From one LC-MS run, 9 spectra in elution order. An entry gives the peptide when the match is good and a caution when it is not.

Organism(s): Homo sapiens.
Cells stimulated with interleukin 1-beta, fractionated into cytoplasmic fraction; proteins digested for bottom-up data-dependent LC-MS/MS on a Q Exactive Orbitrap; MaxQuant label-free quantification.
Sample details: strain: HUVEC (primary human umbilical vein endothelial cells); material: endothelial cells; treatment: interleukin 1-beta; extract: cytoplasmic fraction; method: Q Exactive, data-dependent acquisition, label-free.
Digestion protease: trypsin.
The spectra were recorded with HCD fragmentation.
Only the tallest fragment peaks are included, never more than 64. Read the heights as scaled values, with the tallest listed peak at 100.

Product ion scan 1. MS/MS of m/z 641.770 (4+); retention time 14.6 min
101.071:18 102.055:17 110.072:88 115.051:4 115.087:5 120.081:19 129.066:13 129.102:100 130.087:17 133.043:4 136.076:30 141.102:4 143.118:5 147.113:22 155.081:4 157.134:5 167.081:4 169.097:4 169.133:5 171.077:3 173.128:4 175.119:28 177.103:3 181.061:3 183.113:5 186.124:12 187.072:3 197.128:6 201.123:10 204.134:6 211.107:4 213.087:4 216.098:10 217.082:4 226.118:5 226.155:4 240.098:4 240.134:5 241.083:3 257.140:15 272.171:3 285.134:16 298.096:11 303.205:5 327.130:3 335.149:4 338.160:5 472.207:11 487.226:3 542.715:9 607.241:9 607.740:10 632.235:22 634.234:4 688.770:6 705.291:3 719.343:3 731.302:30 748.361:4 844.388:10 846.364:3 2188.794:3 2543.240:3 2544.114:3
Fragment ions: 101.071 imm Q, 102.055 imm E, 110.072 imm H, 120.081 imm F, 133.043 imm C(cam), 136.076 imm Y, 175.119 y1, 216.098 int(SQ), 257.140 a2, 285.134 b2, 298.096 int(C[Carbamidomethyl]H), 335.149 y2, 338.160 b3-H2O, 472.207 y3, 487.226 y7 2+, 542.715 b9 2+, 607.241 b10 2+, 607.740 b10 2+ isotope, 632.235 y4, 688.770 b11 2+, 731.302 y5, 844.388 y6
Assignment: HFATSC[Carbamidomethyl]HQDEYSQQ[Deamidated]IVC[Carbamidomethyl]HC[Carbamidomethyl]R
Probability correct: 55%
Could also be: HFATSC[Carbamidomethyl]HQDEYSQQIVC[Carbamidomethyl]HC[Carbamidomethyl]R at M+1, 30%; HFATSC[Carbamidomethyl]HQDEYSQ[Deamidated]QIVC[Carbamidomethyl]HC[Carbamidomethyl]R, 15%
Measured neutral mass: 2563.051 Da

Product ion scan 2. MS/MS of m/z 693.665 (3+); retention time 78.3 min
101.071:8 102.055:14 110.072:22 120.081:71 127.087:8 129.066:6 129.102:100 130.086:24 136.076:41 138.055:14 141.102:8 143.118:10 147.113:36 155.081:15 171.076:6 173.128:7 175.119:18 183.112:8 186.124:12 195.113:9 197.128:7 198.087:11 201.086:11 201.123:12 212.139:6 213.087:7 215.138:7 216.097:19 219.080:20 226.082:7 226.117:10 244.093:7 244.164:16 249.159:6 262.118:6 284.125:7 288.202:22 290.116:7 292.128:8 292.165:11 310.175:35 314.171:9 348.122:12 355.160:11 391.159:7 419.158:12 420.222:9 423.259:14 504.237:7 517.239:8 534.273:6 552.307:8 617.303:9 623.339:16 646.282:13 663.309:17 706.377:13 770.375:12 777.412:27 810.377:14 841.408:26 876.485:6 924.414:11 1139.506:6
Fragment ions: 101.071 imm Q, 102.055 imm E, 120.081 imm F, 129.102 y1-H2O, 130.086 y1-NH3, 136.076 imm Y, 147.113 y1, 198.087 int(NT-H2O), 201.086 int(AE), 216.097 int(NT), 219.080 int(AM[Oxidation]), 226.082 int(NE-H2O), 244.093 int(NE), 262.118 int(FN), 290.116 int(AM[Oxidation]A), 292.128 int(YQ), 292.165 b2, 310.175 y2, 314.171 int(AEI), 348.122 int(M[Oxidation]AE), 391.159 int(NEF), 419.158 int(AM[Oxidation]AE), 420.222 b3, 423.259 y3, 504.237 b8-H2O 2+, 517.239 b4-NH3, 534.273 b4, 552.307 y4, 623.339 y5, 646.282 b5-NH3, 663.309 b5, 706.377 y6-CH4SO, 770.375 y6, 777.412 y7-CH4SO, 810.377 b6, 841.408 y7, 876.485 y8-CH4SO, 924.414 b7, 1139.506 b9
Assignment: KYQNEFNTNVAM[Oxidation]AEIYK
Probability correct: 99%
Molecular formula: C92H139N23O30S
Measured neutral mass: 2077.973 Da

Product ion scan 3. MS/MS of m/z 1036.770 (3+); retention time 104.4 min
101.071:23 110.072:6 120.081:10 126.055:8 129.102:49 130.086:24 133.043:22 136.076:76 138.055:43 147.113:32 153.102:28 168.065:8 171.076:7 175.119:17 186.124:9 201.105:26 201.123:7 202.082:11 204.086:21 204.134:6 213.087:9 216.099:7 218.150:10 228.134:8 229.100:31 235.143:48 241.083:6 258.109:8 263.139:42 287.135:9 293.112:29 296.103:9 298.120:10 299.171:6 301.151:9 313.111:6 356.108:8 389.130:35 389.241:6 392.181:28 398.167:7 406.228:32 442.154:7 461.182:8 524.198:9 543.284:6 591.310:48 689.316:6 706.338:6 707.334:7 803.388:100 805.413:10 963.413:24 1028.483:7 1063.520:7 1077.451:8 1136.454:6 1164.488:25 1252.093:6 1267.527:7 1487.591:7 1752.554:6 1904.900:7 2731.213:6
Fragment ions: 101.071 imm Q, 129.102 y1-H2O, 130.086 y1-NH3, 133.043 imm C(cam), 136.076 imm Y, 147.113 y1, 201.105 int(PM-CO), 201.123 y2-NH3, 202.082 int(SN), 213.087 int(PD), 216.099 int(SQ), 218.150 y2, 228.134 int(VQ), 229.100 int(PM), 235.143 a2, 258.109 int(QE), 263.139 b2, 293.112 int(YE), 389.130 int(PMC[Carbamidomethyl]), 392.181 b3, 398.167 int(PDGQ), 406.228 y4, 591.310 y6, 689.316 b6-H2O, 706.338 y7, 707.334 b6, 803.388 y8, 963.413 y9, 1077.451 y10, 1164.488 y11, 1487.591 y13
Assignment: VYELSN[Deamidated]VQEDSQPMC[Carbamidomethyl]YSNC[Carbamidomethyl]PDGQSTAK
Probability correct: 60%
Could also be: VYELSNVQEDSQPMC[Carbamidomethyl]YSNC[Carbamidomethyl]PDGQSTAK at M+1, 15%; VYELSNVQ[Deamidated]EDSQPMC[Carbamidomethyl]YSNC[Carbamidomethyl]PDGQSTAK, 10%; VYELSNVQEDSQ[Deamidated]PMC[Carbamidomethyl]YSNC[Carbamidomethyl]PDGQSTAK, 10%
Measured neutral mass: 3107.288 Da

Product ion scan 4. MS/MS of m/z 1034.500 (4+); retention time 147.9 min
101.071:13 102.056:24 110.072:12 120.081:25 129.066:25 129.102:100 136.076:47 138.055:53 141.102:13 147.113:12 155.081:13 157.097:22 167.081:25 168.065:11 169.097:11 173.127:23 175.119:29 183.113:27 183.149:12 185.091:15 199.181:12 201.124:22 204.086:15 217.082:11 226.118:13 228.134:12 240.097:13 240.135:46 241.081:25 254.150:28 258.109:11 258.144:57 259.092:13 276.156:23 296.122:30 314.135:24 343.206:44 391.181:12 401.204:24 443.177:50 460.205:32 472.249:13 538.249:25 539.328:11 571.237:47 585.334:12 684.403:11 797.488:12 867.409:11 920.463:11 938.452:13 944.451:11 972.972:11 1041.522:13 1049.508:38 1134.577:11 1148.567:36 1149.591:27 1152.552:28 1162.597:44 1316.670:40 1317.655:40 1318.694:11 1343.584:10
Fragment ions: 101.071 imm Q, 102.056 imm E, 120.081 imm F, 129.102 y1-H2O, 136.076 imm Y, 147.113 y1, 173.127 a2, 183.113 b2-H2O, 201.124 b2, 254.150 b3-H2O, 258.144 y2-H2O, 276.156 y2, 296.122 int(PSE-H2O), 314.135 int(PSE), 391.181 y3, 401.204 b4, 443.177 int(PSEE), 538.249 y4, 571.237 int(PSEEQ), 867.409 y7, 920.463 b8, 938.452 y8, 1049.508 b9, 1148.567 y10, 1152.552 y22 2+, 1162.597 b10, 1316.670 y12
Assignment: LSAEYEKVELPSEEQVSGSQ[Deamidated]GPSEEKPAPLATEVFDEK
Probability correct: 75%
Could also be: LSAEYEKVELPSEEQ[Deamidated]VSGSQGPSEEKPAPLATEVFDEK, 10%
Measured neutral mass: 4133.971 Da

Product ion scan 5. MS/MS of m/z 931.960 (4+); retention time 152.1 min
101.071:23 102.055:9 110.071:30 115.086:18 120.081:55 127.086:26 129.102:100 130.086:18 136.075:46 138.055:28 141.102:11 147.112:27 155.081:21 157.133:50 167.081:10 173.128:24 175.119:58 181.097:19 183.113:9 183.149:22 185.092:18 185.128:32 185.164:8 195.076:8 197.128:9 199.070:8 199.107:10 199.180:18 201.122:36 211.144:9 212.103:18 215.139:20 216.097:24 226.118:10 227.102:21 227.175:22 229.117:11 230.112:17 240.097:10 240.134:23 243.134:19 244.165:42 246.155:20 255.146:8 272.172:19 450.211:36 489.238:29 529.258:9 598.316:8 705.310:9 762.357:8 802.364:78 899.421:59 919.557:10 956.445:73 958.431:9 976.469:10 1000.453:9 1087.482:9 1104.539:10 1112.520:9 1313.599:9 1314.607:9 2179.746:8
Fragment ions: 101.071 imm Q, 102.055 imm E, 157.133 a2, 175.119 y1, 185.128 b2, 246.155 y2, 450.211 y8 2+, 489.238 y4, 529.258 b5, 705.310 y6, 802.364 y7, 899.421 y8, 956.445 y9, 1112.520 y11
Assignment: ALESQC[Carbamidomethyl]QQQTQLIEVLTAEKGQQGVGPPTDNEAR at M+1
Probability correct: 30%
Could also be: ALESQC[Carbamidomethyl]QQQTQLIEVLTAEKGQQ[Deamidated]GVGPPTDNEAR, 10%; ALESQC[Carbamidomethyl]QQQTQLIEVLTAEKGQ[Deamidated]QGVGPPTDNEAR, 10%; ALESQC[Carbamidomethyl]QQQTQ[Deamidated]LIEVLTAEKGQQGVGPPTDNEAR, 10%
Measured neutral mass: 3723.811 Da (M+1 peak)

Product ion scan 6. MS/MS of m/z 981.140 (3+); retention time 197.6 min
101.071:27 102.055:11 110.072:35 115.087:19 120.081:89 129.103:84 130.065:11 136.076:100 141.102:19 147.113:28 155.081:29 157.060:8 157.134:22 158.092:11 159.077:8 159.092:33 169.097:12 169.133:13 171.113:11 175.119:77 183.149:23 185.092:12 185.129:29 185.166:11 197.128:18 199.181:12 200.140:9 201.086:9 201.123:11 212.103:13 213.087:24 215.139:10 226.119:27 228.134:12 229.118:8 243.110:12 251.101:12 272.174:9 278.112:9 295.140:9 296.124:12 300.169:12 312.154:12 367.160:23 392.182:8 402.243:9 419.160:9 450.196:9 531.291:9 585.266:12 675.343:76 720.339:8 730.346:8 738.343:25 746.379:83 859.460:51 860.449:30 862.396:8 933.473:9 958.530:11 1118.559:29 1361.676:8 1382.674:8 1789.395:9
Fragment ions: 102.055 imm E, 120.081 imm F, 136.076 imm Y, 155.081 int(PG), 157.134 a2, 158.092 y1-NH3, 175.119 y1, 185.092 int(PD-CO), 185.129 b2, 200.140 int(NI-CO), 201.086 int(AE), 201.123 int(VQ[Deamidated]-CO), 212.103 int(NP), 213.087 int(PD), 228.134 int(NI), 229.118 int(VQ[Deamidated]), 278.112 int(GGY), 367.160 int(PGPD), 402.243 y3, 531.291 y4, 675.343 y6, 720.339 b7-H2O, 738.343 b7, 746.379 y7, 859.460 y8, 958.530 y9, 1118.559 y10, 1382.674 y12
Assignment: IAEFGGYIVQ[Deamidated]NPGPDTYC[Carbamidomethyl]VIAGSENIR
Probability correct: 45%
Could also be: IAEFGGYIVQN[Deamidated]PGPDTYC[Carbamidomethyl]VIAGSENIR, 40%
Measured neutral mass: 2940.398 Da

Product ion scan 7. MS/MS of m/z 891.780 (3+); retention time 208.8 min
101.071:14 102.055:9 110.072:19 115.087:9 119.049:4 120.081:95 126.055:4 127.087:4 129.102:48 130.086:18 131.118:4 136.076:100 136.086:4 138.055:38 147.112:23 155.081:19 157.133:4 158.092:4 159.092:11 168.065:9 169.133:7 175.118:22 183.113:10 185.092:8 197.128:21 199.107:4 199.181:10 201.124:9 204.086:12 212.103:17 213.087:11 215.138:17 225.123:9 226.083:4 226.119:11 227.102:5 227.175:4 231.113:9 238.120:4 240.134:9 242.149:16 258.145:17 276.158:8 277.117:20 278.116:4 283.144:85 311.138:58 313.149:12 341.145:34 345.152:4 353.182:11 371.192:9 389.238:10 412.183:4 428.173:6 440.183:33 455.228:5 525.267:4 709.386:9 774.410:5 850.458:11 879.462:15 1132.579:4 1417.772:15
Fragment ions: 101.071 imm Q, 102.055 imm E, 120.081 imm F, 127.087 int(PG-CO), 129.102 y1-H2O, 130.086 y1-NH3, 136.076 imm Y, 147.112 y1, 155.081 int(PG), 183.113 int(IS-H2O), 185.092 int(SP), 199.107 int(EP-CO), 199.181 int(LL-CO), 201.124 int(IS), 212.103 int(PGG), 213.087 int(PD), 227.102 int(EP), 227.175 int(LL), 242.149 int(IQ), 258.145 y2-H2O, 276.158 y2, 277.117 int(FE), 283.144 a2, 311.138 b2, 341.145 int(PGGE), 353.182 int(EIQ-H2O), 371.192 int(EIQ), 389.238 y3, 412.183 a3, 440.183 b3, 455.228 int(PDGGK), 709.386 y13 2+, 850.458 y7, 879.462 y17 2+, 1417.772 y13
Assignment: YFEIQFSPGGEPDGGKISNFLLEK at M+1
Probability correct: 90%
Molecular formula: C124H182N28O38
Measured neutral mass: 2672.318 Da (M+1 peak)

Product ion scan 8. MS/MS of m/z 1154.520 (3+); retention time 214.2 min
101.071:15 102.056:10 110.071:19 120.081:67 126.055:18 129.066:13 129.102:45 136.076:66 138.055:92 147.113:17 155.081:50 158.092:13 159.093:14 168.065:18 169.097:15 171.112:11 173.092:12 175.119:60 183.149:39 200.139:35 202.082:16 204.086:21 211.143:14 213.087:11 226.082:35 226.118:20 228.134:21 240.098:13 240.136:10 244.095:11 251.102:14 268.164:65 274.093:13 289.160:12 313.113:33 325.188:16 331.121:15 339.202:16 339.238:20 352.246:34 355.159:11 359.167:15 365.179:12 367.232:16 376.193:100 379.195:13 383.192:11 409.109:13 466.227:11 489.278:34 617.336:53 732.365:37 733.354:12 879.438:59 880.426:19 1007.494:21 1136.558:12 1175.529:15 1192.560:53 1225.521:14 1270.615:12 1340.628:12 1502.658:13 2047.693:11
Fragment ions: 101.071 imm Q, 102.056 a1, 120.081 imm F, 136.076 imm Y, 155.081 int(GP), 158.092 y1-NH3, 175.119 y1, 183.149 int(PL-CO), 200.139 int(LN-CO), 202.082 int(NS), 211.143 int(PL), 226.082 b2-H2O, 228.134 int(LN), 244.095 b2, 268.164 int(GPL), 289.160 y2, 313.113 b3-H2O, 325.188 int(PLN), 331.121 b3, 359.167 y3-NH3, 376.193 y3, 383.192 int(N[Deamidated]GPL), 489.278 y4, 617.336 y5, 732.365 y6, 879.438 y7, 1007.494 y8, 1175.529 y10-NH3, 1192.560 y10
Assignment: ENSSSSSTPLSN[Deamidated]GPLNGDVDYFGQQFDQISNR
Probability correct: 40%
Could also be: ENSSSSSTPLSNGPLN[Deamidated]GDVDYFGQQFDQISNR, 35%; ENSSSSSTPLSNGPLNGDVDYFGQQFDQISNR at M+1, 10%
Measured neutral mass: 3460.538 Da

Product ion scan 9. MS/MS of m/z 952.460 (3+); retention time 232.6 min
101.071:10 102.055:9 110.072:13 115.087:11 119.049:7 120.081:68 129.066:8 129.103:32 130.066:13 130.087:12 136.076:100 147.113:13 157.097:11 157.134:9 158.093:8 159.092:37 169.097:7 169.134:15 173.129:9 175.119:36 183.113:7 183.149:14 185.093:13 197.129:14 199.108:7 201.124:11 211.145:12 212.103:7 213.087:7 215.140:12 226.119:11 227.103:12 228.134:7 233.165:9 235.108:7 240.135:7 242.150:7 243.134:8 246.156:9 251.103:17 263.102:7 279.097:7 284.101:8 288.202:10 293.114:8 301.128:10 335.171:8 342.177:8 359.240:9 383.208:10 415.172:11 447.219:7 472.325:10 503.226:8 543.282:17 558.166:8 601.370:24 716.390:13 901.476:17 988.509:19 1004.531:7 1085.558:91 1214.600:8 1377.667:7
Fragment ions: 101.071 imm Q, 102.055 imm E, 115.087 a2, 120.081 imm F, 129.066 int(AG), 136.076 imm Y, 157.097 int(PS-CO), 158.093 y1-NH3, 159.092 imm W, 169.134 int(PV-CO), 175.119 y1, 185.093 int(PS), 197.129 int(PV), 199.108 int(EP-CO), 212.103 int(NP), 215.140 int(EL-CO), 227.103 int(EP), 235.108 int(YA), 243.134 int(EL), 251.103 int(DY-CO), 263.102 int(FD), 279.097 int(DY), 288.202 y2, 293.114 int(YE), 359.240 y3, 383.208 int(PVW), 472.325 y4, 543.282 y10 2+, 601.370 y5, 716.390 y6, 901.476 y8, 988.509 y9, 1085.558 y10, 1214.600 y11, 1377.667 y12
Assignment: AAGYANPVWTALFDYEPSGQDELALR at M+1
Probability correct: 75%
Could also be: AAGYAN[Deamidated]PVWTALFDYEPSGQDELALR, 15%
Measured neutral mass: 2854.358 Da (M+1 peak)